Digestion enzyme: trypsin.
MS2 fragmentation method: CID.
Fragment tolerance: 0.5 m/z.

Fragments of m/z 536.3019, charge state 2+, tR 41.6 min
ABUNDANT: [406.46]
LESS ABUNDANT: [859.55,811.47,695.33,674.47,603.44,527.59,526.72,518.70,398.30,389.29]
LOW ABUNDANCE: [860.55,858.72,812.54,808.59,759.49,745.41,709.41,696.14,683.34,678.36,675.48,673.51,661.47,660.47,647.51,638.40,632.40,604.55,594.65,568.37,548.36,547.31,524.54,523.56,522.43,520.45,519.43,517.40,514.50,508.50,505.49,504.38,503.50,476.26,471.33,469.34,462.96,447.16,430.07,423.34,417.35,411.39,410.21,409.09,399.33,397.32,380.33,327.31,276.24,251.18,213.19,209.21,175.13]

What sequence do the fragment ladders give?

Precursor m/z 536.3019, charge 2+, neutral mass 1070.589 Da.

The y-ion series, read from the C-terminus, with a start of 19.018 (water plus a proton):
y1 175.13: +156.11 = R
y2 276.24: +101.11 = T
y3 389.29: +113.05 = L/I
y4 504.38: +115.09 = D
y5 603.44: +99.06 = V
y6 674.47: +71.03 = A
y7 811.47: +137.00 = H
Subtract the last y ion from the whole peptide (MH+): 260.13 = a gap that fits E + M, or F + L/I, or L/I + M(+15.99), or P + Y (order open)

b series, read from the N-terminus, beginning at a proton (1.007):
b(n) 398.30: +397.29 = an open gap
b(n) 469.34: +71.04 = A
b(n) 568.37: +99.03 = V
b(n) 683.34: +114.97 = D
Delta mass, final b ion to full peptide (MH+ minus water): 370.25 = an open gap

These steps get as far as <gap 260.13>HAVDLTR, leaving the gaps open. I and L are not distinguished.

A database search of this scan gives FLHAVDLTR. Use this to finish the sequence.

FL accounts for the 260.13 gap (calc. 260.152).
Total: 1070.587 Da calculated, 1070.589 Da from the precursor.

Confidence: secure
Peak labels: 406.46 = y7^2, 674.47 = y6, 527.59 = prec-H2O^2, 603.44 = y5, 398.30 = b3, 389.29 = y3, 811.47 = y7, 504.38 = y4, 675.48 = y6 13C, 469.34 = b4, 683.34 = b6, 568.37 = b5, 604.55 = y5 13C, 505.49 = y4 13C, 812.54 = y7 13C, 380.33 = b3-H2O, 399.33 = b3 13C, 175.13 = y1, 276.24 = y2